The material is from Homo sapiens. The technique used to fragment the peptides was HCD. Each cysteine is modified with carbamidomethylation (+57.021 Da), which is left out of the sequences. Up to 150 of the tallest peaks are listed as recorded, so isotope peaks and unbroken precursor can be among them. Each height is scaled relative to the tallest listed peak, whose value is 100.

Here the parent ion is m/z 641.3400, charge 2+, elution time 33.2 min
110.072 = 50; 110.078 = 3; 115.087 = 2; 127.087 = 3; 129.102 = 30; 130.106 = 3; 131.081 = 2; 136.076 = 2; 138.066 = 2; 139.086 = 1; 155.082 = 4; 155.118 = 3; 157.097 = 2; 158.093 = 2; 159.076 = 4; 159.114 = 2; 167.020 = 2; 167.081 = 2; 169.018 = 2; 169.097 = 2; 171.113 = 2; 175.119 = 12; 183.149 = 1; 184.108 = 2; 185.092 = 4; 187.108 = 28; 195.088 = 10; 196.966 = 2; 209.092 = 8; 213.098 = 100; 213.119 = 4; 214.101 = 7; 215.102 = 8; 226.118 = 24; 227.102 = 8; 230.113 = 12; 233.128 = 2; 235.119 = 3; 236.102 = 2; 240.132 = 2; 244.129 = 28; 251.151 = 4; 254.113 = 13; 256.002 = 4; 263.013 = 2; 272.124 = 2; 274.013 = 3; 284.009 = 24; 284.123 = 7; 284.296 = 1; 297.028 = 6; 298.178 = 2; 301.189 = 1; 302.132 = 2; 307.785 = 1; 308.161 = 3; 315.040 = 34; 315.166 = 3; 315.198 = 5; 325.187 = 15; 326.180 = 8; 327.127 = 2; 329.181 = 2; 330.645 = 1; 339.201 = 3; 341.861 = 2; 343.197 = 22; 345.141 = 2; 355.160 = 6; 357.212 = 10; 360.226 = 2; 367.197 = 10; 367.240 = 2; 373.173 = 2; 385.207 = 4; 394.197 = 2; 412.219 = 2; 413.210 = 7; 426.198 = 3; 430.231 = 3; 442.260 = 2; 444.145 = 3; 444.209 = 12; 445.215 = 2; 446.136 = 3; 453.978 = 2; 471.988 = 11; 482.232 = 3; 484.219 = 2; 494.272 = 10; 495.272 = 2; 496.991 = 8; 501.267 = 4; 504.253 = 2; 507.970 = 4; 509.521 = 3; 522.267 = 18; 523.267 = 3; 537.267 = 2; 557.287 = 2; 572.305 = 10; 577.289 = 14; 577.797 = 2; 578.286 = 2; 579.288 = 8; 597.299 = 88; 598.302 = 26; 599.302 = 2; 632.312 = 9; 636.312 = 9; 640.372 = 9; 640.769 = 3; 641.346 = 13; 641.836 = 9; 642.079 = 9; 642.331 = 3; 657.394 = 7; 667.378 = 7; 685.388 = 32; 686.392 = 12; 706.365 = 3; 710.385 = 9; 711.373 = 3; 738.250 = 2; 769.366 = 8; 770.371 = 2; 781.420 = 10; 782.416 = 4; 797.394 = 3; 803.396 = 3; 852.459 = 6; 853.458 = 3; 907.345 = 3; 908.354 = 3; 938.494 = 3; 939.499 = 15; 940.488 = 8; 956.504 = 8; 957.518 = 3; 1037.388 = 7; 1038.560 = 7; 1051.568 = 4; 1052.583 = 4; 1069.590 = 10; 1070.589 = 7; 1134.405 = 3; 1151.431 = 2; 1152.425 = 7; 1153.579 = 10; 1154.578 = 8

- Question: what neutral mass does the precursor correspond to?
  Applying (m/z − 1.00728) × 2 yields 1280.665 Da.

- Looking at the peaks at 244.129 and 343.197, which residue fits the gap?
  Observed 99.068, residue mass 99.068, matched to valine (V).

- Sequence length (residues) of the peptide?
  Peptide length = 13 residues.

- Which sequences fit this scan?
  KN(deam)VSAAIPSSIHG
Probability correct: 90%

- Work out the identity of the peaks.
  213.098 -> y2; 326.180 -> y3; 413.210 -> y4; 597.299 -> y6; 710.385 -> y7; 781.420 -> y8; 852.459 -> y9; 939.499 -> y10; 1038.560 -> y11; 1153.579 -> y12; 244.129 -> b2; 343.197 -> b3; 430.231 -> b4; 501.267 -> b5; 572.305 -> b6; 685.388 -> b7; 956.504 -> b10; 1069.590 -> b11; 195.088 -> y2-H2O; 482.232 -> y5-H2O; 579.288 -> y6-H2O; 226.118 -> b2-H2O; 227.102 -> b2-NH3; 325.187 -> b3-H2O; 412.219 -> b4-H2O; 667.378 -> b7-H2O; 938.494 -> b10-H2O; 1051.568 -> b11-H2O; 315.198 -> a3; 657.394 -> a7; 641.346 -> prec 2+; 131.081 -> SA-CO internal; 157.097 -> PS-CO internal; 159.076 -> SA internal; 159.114 -> VS-CO internal; 167.081 -> PS-H2O internal; 169.097 -> VS-H2O internal; 185.092 -> PS internal; 187.108 -> VS internal; 215.102 -> N(deam)V internal; 230.113 -> SAA internal; 251.151 -> IH internal; 254.113 -> PSS-H2O internal; 272.124 -> PSS internal; 284.123 -> N(deam)VS-H2O internal; 298.178 -> IPS internal; 302.132 -> N(deam)VS internal; 329.181 -> VSAA internal; 373.173 -> N(deam)VSA internal; 385.207 -> IPSS internal; 522.267 -> PSSIH internal; 110.072 -> H immonium; 214.101 -> y2 iso1; 523.267 -> PSSIH internal iso1; 598.302 -> y6 iso1; 599.302 -> y6 iso2; 686.392 -> b7 iso1; 853.458 -> y9 iso1; 1070.589 -> b11 iso1; 1154.578 -> y12 iso1

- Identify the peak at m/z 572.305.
  The ion b6 accounts for m/z 572.305: the first 6 residues (KNVSAA), charge 1+.

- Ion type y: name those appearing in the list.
  y2, y3, y4, y6, y7, y8, y9, y10, y11 and y12.

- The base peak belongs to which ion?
  m/z 213.098 is due to y2, that is, the last 2 residues (HG), charge 1+.